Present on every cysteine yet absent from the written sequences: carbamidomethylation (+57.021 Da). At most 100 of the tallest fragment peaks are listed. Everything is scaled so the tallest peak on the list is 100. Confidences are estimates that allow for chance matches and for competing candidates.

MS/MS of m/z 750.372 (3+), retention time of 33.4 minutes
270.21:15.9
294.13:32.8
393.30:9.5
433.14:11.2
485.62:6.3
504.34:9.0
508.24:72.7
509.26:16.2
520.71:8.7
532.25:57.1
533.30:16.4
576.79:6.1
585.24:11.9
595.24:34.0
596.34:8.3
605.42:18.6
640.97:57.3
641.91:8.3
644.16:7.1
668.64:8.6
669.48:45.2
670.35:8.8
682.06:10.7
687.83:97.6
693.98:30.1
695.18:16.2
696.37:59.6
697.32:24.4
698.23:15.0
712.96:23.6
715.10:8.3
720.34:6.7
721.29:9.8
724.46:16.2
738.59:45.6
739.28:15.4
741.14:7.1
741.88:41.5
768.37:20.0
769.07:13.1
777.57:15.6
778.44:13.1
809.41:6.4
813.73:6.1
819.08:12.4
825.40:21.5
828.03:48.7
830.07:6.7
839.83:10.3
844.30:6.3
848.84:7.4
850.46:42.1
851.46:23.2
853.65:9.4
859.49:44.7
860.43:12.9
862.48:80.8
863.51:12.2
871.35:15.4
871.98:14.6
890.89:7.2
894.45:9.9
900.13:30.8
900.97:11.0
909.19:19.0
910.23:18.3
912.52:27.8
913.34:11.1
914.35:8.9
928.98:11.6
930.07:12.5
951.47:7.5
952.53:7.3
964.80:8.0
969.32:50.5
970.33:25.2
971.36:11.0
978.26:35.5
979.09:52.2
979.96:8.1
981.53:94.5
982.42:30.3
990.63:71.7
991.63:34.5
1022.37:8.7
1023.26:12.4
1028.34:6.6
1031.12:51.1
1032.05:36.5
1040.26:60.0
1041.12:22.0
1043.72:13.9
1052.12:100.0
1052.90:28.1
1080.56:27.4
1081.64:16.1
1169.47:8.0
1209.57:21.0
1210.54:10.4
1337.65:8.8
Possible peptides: {"AVVYVYNTAVEAGSETSDVFK": "99%"}
Elemental formula: C101H153N23O35 | Calculated monoisotopic mass: 2248.0899 Da | Explained intensity: 60% | Bond coverage: 17 of 20 | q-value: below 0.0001 | Taxon: Eubacterium limosum | Measured neutral mass: 2248.094 Da | Residues the ladder does not order: A1-V2, Y6-N7, T8-A9
Peaks accounted for:
mz,ion
270.21,b3
294.13,y2
393.30,y3
433.14,b4
508.24,y4
509.26,y4 13C
520.71,y10^2+
532.25,b5
533.30,b5 13C
585.24,y11^2+
595.24,y5
596.34,y5 13C
605.42,b11^2+
640.97,b12^2+
669.48,b13^2+
696.37,y6
697.32,y6 13C
712.96,b14^2+
721.29,y14^2+
768.37,b15-H2O^2+
777.57,b15^2+
809.41,b7
819.08,b16-H2O^2+
825.40,y7
828.03,b16^2+
859.49,y16^2+
862.48,b17-H2O^2+
871.35,b17^2+
909.19,y17^2+
912.52,y8
913.34,y8 13C
928.98,b18^2+
951.47,y9-H2O
969.32,y9
970.33,y9 13C
978.26,b19^2+
981.53,b9
982.42,b9 13C
990.63,y18^2+
1040.26,y19^2+
1052.12,b20^2+
1080.56,b10
1081.64,b10 13C
1169.47,y11
1209.57,b11
1210.54,b11 13C
1337.65,b13

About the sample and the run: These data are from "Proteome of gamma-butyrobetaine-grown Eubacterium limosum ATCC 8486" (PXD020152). The biological material was derived from Eubacterium limosum. Experimental condition: strain: ATCC 8486; genome: CP019962.1; material: cells; treatment: gamma-butyrobetaine as growth substrate; dose: 50 mM; medium: defined anaerobic low salt medium. The sample was digested using trypsin. For these measurements the instrument was Orbitrap Fusion. Expect fragment mass errors of up to 0.5 m/z.